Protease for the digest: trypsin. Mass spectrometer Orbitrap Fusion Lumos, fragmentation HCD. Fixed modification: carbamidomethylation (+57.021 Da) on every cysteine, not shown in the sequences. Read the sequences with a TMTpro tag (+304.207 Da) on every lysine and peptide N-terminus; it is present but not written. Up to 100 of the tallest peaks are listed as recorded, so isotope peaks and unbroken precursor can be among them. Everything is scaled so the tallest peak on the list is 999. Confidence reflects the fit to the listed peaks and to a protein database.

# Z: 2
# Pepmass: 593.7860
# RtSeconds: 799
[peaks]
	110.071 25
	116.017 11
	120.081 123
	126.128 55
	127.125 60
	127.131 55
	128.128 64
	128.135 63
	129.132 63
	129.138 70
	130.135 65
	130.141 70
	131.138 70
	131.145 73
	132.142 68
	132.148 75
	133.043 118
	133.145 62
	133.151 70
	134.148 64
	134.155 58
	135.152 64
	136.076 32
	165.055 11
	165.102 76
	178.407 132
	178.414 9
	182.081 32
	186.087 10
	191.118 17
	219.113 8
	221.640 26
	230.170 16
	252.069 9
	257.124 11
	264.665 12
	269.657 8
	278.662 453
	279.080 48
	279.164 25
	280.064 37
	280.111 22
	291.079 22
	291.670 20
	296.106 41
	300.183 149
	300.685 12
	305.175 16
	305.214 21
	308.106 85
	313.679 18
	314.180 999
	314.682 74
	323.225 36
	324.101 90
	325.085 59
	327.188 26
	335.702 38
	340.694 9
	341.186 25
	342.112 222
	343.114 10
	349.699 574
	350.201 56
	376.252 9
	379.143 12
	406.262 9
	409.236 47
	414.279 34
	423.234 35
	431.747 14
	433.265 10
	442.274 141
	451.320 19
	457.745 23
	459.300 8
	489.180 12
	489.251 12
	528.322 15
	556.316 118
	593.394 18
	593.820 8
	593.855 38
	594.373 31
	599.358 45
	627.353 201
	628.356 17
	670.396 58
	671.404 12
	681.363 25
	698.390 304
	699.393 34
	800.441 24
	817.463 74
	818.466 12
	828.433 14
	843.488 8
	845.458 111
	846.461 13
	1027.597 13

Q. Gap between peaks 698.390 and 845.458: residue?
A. The step is 147.068; phenylalanine (F) has residue mass 147.068 and matches it.

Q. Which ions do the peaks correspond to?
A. [(110.071, "Imm-H"), (120.081, "Imm-F"), (126.128, "tag reporter"), (127.125, "tag reporter"), (127.131, "tag reporter"), (128.128, "tag reporter"), (128.135, "tag reporter"), (129.132, "tag reporter"), (129.138, "tag reporter"), (130.135, "tag reporter"), (130.141, "tag reporter"), (131.138, "tag reporter"), (131.145, "tag reporter"), (132.142, "tag reporter"), (132.148, "tag reporter"), (133.043, "Imm-C(cam)"), (133.145, "tag reporter"), (133.151, "tag reporter"), (134.148, "tag reporter"), (134.155, "tag reporter"), (135.152, "tag reporter"), (136.076, "Imm-Y"), (182.081, "y1"), (186.087, "int. NA"), (191.118, "int. AF-CO"), (219.113, "int. AF"), (257.124, "int. NAA"), (280.111, "int. FC-CO"), (305.214, "cleaved tag"), (308.106, "int. FC"), (324.101, "y2-H2O"), (340.694, "b4-H2O++"), (341.186, "b4-NH3++"), (342.112, "y2"), (343.114, "y2 isotope"), (349.699, "b4++"), (350.201, "b4++ isotope"), (379.143, "int. AFC"), (414.279, "a1"), (423.234, "b5++"), (442.274, "b1"), (489.180, "y3"), (528.322, "a2"), (556.316, "b2"), (599.358, "a3"), (627.353, "b3"), (628.356, "b3 isotope"), (670.396, "a4"), (671.404, "a4 isotope"), (681.363, "b4-NH3"), (698.390, "b4"), (699.393, "b4 isotope"), (817.463, "a5"), (818.466, "a5 isotope"), (828.433, "b5-NH3"), (845.458, "b5"), (846.461, "b5 isotope")]

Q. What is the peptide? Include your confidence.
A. HNAAFCY
P(correct): 99%

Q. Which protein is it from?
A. Sorbitol dehydrogenase (SORD, Q00796), residues 135 to 141.

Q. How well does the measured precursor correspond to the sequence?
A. Error +1.1 ppm vs. calculated m/z 593.7854.

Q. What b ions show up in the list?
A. b1, b2, b3, b4 and b5.